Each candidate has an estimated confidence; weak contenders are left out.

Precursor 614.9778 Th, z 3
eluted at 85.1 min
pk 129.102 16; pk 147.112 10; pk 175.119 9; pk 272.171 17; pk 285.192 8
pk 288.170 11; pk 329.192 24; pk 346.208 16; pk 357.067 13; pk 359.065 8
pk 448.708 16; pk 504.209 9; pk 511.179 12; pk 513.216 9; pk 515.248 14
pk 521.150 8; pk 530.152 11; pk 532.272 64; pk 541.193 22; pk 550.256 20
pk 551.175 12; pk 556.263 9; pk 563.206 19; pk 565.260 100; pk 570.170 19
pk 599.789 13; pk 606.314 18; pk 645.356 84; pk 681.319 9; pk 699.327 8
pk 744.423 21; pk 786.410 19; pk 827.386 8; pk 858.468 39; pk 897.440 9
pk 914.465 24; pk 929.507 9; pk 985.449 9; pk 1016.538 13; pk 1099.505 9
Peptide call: unidentified

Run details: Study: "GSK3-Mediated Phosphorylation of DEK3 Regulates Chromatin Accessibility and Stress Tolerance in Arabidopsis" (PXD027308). Origin (species): Arabidopsis thaliana. Experimental condition: material: seedling nuclei; time: 10 days old; genotype: DEK3-GFP wild type; treatment: GFP immunoprecipitation; extract: anti-GFP pull-down of cross-linked nuclear extract. Digestion was done with trypsin. Peptides were fragmented with HCD and the spectra were recorded on Q Exactive.